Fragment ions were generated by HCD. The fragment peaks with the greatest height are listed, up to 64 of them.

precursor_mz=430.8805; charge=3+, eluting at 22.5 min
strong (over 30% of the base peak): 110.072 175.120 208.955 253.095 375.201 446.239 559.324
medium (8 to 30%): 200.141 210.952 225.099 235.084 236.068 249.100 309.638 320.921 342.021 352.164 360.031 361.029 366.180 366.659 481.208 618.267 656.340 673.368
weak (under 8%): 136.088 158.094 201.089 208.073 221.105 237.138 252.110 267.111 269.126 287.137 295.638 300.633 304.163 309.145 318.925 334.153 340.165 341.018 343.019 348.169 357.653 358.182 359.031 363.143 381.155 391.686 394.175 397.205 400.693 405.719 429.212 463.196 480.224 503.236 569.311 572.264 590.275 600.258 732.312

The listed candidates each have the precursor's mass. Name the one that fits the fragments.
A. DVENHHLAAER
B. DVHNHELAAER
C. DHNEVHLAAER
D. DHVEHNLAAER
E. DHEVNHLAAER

Answer: D (DHVEHNLAAER). Number of matched b and y ions: 7 for A, 8 for B, 8 for C, 14 for D and 10 for E.

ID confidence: 99%
Ion assignments:
y4: 446.239
b2: 253.095
y3: 375.201
y1: 175.120
y5: 559.324
H immonium: 110.072
y6: 673.368
b6²⁺: 366.659
b3: 352.164
b4: 481.208
b5: 618.267
b2-H2O: 235.084
y6-NH3: 656.340
a2: 225.099
b5²⁺: 309.638
HVE internal: 366.180
EH-H2O internal: 249.100
b6: 732.312
HN internal: 252.110
b6-H2O²⁺: 357.653
b4-H2O: 463.196
b3-H2O: 334.153
a5: 590.275
y2: 304.163
y2-NH3: 287.137
VEHN internal: 480.224
HVE-H2O internal: 348.169
y1-NH3: 158.094
EHN internal: 381.155
EHN-H2O internal: 363.143
y4-NH3: 429.212
HV internal: 237.138
b5-H2O: 600.258
b5-H2O²⁺: 300.633
EH internal: 267.111
AE internal: 201.089
y7²⁺: 405.719
y7-NH3²⁺: 397.205